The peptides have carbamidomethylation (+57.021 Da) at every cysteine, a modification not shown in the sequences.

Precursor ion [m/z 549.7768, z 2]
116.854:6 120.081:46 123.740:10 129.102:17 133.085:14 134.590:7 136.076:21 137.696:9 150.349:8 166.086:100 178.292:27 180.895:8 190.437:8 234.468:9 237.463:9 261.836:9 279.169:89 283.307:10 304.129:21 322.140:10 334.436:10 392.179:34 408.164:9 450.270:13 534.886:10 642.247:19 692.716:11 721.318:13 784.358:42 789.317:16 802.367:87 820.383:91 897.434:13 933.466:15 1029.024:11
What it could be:
1. EKDGFGSVLF (favoured)
Ions assigned:
166.086: y1
279.169: y2
721.318: b7
820.383: b8
933.466: b9
802.367: b8-H2O
120.081: imm. F

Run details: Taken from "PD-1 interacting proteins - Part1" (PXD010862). The sample comes from Mus musculus. Short-term expanded CD4+ T cells were lysed in n-dodecyl-β-maltoside buffer. Affinity purification was on Strep-Tactin beads with D-biotin elution, then tryptic digestion. Analysis was on an Orbitrap Fusion Lumos using DDA HCD for the spectral library and SWATH-MS for quantification. The sample: material: CD4+ effector T cells; extract: Strep-Tactin affinity purification of PD-1 complexes. The peptides come from proteins digested with trypsin. The instrument in this experiment was Orbitrap Fusion Lumos. Processing: isotope clusters collapsed and converted to charge 1; other peaks left as measured.